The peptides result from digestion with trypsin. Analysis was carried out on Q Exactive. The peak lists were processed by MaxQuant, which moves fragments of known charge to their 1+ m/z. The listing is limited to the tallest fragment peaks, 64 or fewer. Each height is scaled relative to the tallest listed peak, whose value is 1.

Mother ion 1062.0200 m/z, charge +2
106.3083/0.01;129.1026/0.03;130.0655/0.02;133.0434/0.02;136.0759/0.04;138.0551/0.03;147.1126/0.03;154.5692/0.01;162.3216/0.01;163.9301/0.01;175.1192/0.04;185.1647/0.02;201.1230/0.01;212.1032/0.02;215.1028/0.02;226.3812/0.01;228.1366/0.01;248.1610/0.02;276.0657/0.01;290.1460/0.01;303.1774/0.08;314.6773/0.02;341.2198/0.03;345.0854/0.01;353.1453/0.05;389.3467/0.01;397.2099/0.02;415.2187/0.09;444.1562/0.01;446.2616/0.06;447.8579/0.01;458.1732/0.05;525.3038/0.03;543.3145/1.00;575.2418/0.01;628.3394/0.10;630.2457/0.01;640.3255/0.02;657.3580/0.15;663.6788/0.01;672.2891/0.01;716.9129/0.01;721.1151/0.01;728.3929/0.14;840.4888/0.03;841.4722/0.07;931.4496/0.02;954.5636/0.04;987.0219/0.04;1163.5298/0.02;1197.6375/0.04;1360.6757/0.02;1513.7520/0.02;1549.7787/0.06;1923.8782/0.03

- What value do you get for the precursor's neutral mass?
  2122.025 Da, found by subtracting 1.00728 from the m/z and multiplying the difference by 2.

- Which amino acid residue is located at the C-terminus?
  Lysine, symbol K.

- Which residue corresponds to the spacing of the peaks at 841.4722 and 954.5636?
  Here the gap is 113.0914, a match for leucine or isoleucine (L/I) with its residue mass of 113.0841.

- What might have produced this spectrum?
    VDC[Carbamidomethyl]SLSTYNELLANPPTTK	99%

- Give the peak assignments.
  147.1126 is y1, 248.1610 is y2, 446.2616 is y4, 543.3145 is y5, 657.3580 is y6, 728.3929 is y7, 841.4722 is y8, 954.5636 is y9, 1197.6375 is y11, 215.1028 is b2, 129.1026 is y1-H2O, 525.3038 is y5-H2O, 640.3255 is y6-NH3, 444.1562 is b4-H2O, 201.1230 is int. SL, 212.1032 is int. NP, 276.0657 is int. DC[Carbamidomethyl], 397.2099 is int. PPTT, 133.0434 is C(cam) immonium, 136.0759 is Y immonium

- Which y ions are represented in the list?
  y1, y2, y4, y5, y6, y7, y8, y9 and y11.

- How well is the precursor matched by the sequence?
  The calculated m/z is 1062.0199, so the error is +0.1 ppm.

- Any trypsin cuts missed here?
  None present.

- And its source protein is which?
  Uncharacterized protein (Tb11.01.1670, Q383T8), residues 170 to 188.